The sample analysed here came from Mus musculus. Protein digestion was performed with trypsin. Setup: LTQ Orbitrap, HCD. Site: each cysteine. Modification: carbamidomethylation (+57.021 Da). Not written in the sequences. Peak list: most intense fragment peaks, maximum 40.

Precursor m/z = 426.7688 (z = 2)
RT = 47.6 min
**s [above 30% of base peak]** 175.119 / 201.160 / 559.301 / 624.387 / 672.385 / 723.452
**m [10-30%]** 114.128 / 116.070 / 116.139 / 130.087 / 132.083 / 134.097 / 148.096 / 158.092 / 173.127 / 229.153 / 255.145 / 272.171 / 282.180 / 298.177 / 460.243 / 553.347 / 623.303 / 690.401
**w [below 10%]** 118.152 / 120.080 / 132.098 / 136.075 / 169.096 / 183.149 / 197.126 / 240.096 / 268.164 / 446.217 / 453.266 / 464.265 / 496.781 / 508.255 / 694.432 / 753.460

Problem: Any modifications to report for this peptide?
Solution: Yes, list dimethylation on the N-terminus.

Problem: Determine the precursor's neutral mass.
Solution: 851.523 Da; that is (m/z − 1.00728) times 2.

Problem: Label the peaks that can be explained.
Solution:
- b1, 130.087
- y1-NH3, 158.092
- AP internal, 169.096
- y1, 175.119
- a2, 201.160
- b2, 229.153
- y2-NH3, 255.145
- VAP internal, 268.164
- y2, 272.171
- b3-H2O, 282.180
- y5, 553.347
- y6, 624.387
- y7, 723.452

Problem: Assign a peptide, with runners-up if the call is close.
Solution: [+28.0313]-TVAPALPR - 90%

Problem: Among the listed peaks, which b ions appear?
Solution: b1 and b2.

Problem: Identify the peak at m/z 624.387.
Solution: The annotation at m/z 624.387 is y6, which stands for the last 6 residues (APALPR), charge 1+.